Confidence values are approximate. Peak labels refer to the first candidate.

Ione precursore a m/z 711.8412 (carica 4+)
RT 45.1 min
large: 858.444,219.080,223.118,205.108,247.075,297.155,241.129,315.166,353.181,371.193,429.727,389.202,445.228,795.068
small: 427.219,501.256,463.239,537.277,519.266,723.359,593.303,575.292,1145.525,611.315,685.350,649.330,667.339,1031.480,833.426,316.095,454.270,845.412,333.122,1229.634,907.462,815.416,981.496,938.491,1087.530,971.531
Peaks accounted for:
  219.080 a2
  247.075 b2
  297.155 internal SNL-H2O
  315.166 internal SNL
  316.095 b3-H2O
  427.219 internal LPSE
  429.727 y7²⁺
  454.270 internal PLDK
  723.359 y13²⁺
  795.068 y21³⁺
  858.444 y7
  971.531 y8
  1229.634 y11
Assignment: DMSQPLDKINEQSEGSNLPSEQNKR
ID confidence: very likely, 90%
PTMs: none
Calculated mass: 2843.3356 Da
Error: +0.0 ppm
Cleavages seen: 6 of 24
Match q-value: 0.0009
Source protein: Regulator of chromosome condensation, putative (PF3D7_0711500, C0H4M6)
Residues: 565-589
Organism: Plasmodium falciparum

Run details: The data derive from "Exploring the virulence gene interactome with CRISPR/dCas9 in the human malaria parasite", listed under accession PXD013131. Material from Plasmodium falciparum 3D7 was analysed. The study identifies proteins associated with var virulence gene regulatory elements in Plasmodium falciparum by targeting a tagged, catalytically inactive Cas9 to var promoters or introns, cross-linking, and immunoprecipitating chromatin for label-free proteomics. A non-targeted dCas9 strain served as background control, with replicate immunoprecipitations per strain. Sample details: strain: 3D7. Protease for the digest: trypsin. The peptide ions were fragmented by HCD; the mass spectrometer was Q Exactive HF-X.